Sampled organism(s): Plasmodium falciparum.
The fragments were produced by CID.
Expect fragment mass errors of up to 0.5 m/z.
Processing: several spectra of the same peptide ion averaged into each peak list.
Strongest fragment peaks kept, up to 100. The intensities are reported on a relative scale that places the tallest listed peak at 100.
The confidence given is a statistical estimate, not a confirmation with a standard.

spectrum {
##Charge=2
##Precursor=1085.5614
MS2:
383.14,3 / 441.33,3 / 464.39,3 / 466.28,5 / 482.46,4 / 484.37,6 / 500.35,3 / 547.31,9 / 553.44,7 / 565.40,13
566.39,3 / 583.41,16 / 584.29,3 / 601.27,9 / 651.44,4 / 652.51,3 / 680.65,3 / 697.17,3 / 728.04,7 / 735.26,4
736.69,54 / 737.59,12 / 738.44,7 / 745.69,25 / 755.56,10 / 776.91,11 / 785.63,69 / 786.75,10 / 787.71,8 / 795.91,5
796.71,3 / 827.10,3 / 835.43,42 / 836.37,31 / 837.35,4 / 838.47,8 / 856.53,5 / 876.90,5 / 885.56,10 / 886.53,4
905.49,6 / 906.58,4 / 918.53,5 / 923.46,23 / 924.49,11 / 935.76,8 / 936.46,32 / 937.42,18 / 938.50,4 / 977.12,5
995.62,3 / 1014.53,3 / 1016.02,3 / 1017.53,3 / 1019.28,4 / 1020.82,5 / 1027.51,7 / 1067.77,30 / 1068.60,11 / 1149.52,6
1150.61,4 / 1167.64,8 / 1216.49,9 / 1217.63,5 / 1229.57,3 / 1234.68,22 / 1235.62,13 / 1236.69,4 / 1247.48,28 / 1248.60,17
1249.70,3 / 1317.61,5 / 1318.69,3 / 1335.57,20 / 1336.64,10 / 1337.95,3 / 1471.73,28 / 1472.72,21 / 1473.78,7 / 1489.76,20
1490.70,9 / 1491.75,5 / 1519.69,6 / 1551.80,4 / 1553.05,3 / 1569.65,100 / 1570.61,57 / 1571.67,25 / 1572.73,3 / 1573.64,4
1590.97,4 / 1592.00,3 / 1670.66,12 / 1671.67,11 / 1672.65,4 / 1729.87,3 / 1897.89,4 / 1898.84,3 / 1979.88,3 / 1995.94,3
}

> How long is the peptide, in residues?
Its length is 20 residues.

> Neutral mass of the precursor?
2169.108 Da, where the mass equals 2 times (m/z − 1.00728).

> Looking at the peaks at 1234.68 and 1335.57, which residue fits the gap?
The two peaks differ by 100.89; this matches threonine (T), residue mass 101.05.

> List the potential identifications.
  VTTVVTPPQPDVTPSPLS(+79.97)VR | 98%

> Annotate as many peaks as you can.
  1569.65 y14
  785.63 y14^2+
  1570.61 y14 M+1
  736.69 y13^2+ or y14-H3PO4^2+
  835.43 y7
  936.46 y8
  1247.48 y11
  1471.73 y14-H3PO4
  923.46 b9
  1234.68 b12
  1335.57 b13
  1248.60 y11 M+1
  583.41 b6-H2O
  1235.62 b12 M+1
  1670.66 y15
  924.49 b9 M+1
  1671.67 y15 M+1
  885.56 y16^2+
  1336.64 b13 M+1
  1216.49 b12-H2O
  601.27 b6
  838.47 y8-H3PO4
  553.44 y5-H3PO4
  1149.52 y11-H3PO4
  905.49 b9-H2O
  1519.69 b15
  918.53 y8-H2O
  1317.61 b13-H2O
  651.44 y5
  1551.80 y14-H2O
  1897.89 b19-H3PO4
  500.35 b5
  584.29 b6-H2O M+1
  1017.53 y9-H2O
  383.14 b4-H2O
  1898.84 b19-H3PO4 M+1
  1229.57 y11-H2O
  1995.94 b19
  1729.87 b17

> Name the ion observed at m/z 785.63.
Ion: y14^2+. m/z: 785.63. Corresponds to the last 14 residues (PPQPDVTPSPLSVR), charge 2+.